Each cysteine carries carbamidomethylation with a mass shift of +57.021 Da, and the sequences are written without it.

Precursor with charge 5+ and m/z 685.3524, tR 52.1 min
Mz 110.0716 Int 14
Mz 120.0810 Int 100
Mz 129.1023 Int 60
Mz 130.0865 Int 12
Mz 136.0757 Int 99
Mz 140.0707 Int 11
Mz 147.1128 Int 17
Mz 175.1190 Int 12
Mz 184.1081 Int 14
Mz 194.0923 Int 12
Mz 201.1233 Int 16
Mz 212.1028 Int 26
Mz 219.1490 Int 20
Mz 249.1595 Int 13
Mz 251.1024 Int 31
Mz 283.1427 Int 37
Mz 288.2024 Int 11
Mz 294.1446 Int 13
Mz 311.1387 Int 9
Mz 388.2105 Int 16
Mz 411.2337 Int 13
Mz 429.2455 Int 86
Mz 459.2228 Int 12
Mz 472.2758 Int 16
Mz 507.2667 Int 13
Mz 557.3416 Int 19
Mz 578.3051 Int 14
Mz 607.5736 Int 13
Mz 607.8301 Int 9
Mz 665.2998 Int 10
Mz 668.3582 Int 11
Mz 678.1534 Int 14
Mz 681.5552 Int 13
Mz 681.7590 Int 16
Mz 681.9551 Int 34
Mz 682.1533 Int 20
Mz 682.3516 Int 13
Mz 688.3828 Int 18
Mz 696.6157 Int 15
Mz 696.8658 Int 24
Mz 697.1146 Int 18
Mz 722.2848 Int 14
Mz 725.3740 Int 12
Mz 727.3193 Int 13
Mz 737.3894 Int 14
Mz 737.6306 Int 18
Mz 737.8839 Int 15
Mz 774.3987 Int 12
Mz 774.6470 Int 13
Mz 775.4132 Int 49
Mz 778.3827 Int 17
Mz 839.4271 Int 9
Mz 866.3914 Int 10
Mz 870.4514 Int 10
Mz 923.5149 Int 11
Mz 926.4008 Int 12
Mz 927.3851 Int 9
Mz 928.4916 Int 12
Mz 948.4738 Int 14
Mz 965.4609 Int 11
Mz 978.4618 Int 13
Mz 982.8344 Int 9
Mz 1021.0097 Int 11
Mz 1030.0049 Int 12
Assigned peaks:
y1 +K 147.11
y4 +PNA 429.25
y5 +K 557.34
y6 +M 688.38
y7 +S 775.41
y7(2+) 388.21
y24(3+) 928.49
y25(3+) +Y 982.83
y1-H2O 129.10
y1-NH3 130.09
y2-NH3 201.12
y4-H2O 411.23
b2-H2O 212.10
b4-NH3 459.22
b8-H2O 978.46
parent-H2O(5+) 681.56
int. PNA 283.14
int. FY 311.14
imm F 120.08
imm Y 136.08
parent-H2O(5+) isotope 681.76
parent-H2O(5+) 2nd isotope 681.96
parent-H2O(5+) 3rd isotope 682.15
Top candidate: QTVFYLEDYLTVRRGEEIYGTISMKPNAK picked at isotope +1
Posterior probability: 90%
PTMs: none
Formula: C154H241N39O47S
Theoretical neutral mass: 3420.7388 Da
Protein: Protein arginine N-methyltransferase 8 (PRMT8, Q9NR22)
Neutral mass: 3421.726 Da (M+1 peak)

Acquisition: The origin of the sample is Homo sapiens. The proteins had been digested by trypsin. Fragmentation type: HCD.